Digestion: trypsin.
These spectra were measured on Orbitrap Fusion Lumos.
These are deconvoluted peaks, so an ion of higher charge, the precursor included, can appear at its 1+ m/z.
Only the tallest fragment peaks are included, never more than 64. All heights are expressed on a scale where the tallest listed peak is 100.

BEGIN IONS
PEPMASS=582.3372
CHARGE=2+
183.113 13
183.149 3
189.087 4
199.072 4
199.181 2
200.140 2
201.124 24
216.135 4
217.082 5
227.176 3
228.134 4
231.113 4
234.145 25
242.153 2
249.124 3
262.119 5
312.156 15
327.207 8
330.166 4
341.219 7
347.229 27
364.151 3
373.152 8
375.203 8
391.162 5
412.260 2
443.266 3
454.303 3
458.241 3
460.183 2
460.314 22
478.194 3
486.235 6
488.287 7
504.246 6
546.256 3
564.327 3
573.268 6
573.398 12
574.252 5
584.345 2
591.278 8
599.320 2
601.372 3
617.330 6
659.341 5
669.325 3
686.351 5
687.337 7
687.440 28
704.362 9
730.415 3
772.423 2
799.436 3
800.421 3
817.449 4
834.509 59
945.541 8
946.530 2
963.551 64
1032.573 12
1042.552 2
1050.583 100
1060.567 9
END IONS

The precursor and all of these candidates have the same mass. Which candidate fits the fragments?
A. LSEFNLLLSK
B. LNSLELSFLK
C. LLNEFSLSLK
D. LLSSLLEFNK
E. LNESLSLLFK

Option A: LSEFNLLLSK. The counts of b and y ions that match are 13 for A, 2 for B, 8 for C, 2 for D and 2 for E.

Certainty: 99%
Identified fragments: 1050.583 (y9), 963.551 (y8), 834.509 (y7), 687.440 (y6), 347.229 (y3), 234.145 (y2), 201.124 (b2), 460.314 (y4), 312.156 (b3-H2O), 183.113 (b2-H2O), 573.398 (y5), 1032.573 (y9-H2O), 704.362 (b6), 373.152 (internal-EFN-H2O), 945.541 (y8-H2O), 591.278 (b5), 375.203 (internal-FNL), 488.287 (internal-FNLL), 687.337 (b6-NH3), 341.219 (internal-NLL), 504.246 (internal-EFNL), 573.268 (b5-H2O), 574.252 (b5-NH3), 217.082 (internal-SE), 262.119 (internal-FN), 686.351 (b6-H2O), 391.162 (internal-EFN), 189.087 (internal-SE-CO), 199.072 (internal-SE-H2O), 216.135 (y2-H2O), 817.449 (b7), 228.134 (internal-NL), 330.166 (b3), 364.151 (internal-SEF), 800.421 (b7-NH3), 799.436 (b7-H2O), 227.176 (internal-LL), 478.194 (internal-SEFN), 454.303 (internal-NLLL), 199.181 (internal-LL-CO), 200.140 (internal-NL-CO), 946.530 (y8-NH3)